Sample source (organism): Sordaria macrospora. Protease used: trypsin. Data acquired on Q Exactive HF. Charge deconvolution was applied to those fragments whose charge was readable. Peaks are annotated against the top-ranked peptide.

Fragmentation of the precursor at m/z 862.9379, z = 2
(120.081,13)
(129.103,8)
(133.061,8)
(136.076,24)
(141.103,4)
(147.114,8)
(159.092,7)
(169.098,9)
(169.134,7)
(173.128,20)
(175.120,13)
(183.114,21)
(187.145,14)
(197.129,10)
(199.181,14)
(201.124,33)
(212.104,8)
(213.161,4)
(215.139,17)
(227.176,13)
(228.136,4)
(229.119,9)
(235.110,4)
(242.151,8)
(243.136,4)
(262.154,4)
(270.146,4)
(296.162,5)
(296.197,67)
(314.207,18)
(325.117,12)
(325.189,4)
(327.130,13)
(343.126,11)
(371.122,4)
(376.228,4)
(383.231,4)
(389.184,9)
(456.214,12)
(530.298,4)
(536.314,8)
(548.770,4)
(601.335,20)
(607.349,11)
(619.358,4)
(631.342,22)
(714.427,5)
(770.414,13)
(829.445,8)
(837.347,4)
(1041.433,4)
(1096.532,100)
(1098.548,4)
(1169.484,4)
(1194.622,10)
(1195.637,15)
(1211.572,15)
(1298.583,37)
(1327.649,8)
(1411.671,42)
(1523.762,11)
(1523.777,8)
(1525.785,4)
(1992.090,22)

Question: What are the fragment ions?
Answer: 147.114 y(1) +K, 536.314 y(4) +EFL, 607.349 y(5) +A, 770.414 y(6) +Y, 1096.532 y(9) +PND, 548.770 y(9)^2, 1211.572 y(10) +D, 1298.583 y(11) +S, 1411.671 y(12) +L, 201.124 b(2) +VT, 314.207 b(3) +I, 129.103 y(1)-H2O, 183.114 b(2)-H2O, 296.197 b(3)-H2O, 173.128 a(2), 187.145 int(TI-CO), 197.129 int(TI-H2O), 199.181 int(IL-CO), 212.104 int(PN), 215.139 int(TI), 227.176 int(IL), 235.110 int(YA), 327.130 int(DPN), 120.081 imm. F, 136.076 imm. Y

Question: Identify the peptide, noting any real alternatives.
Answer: VTILSDPNDYAEFLK (99%)

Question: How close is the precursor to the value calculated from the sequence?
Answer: m/z (calc) = 862.9407; error = -3.3 ppm.

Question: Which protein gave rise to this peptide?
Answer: MGS-like domain-containing protein (SMACR_05730, A0A8S8ZBR0), residues 143 to 157.

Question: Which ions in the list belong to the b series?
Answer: b2 and b3.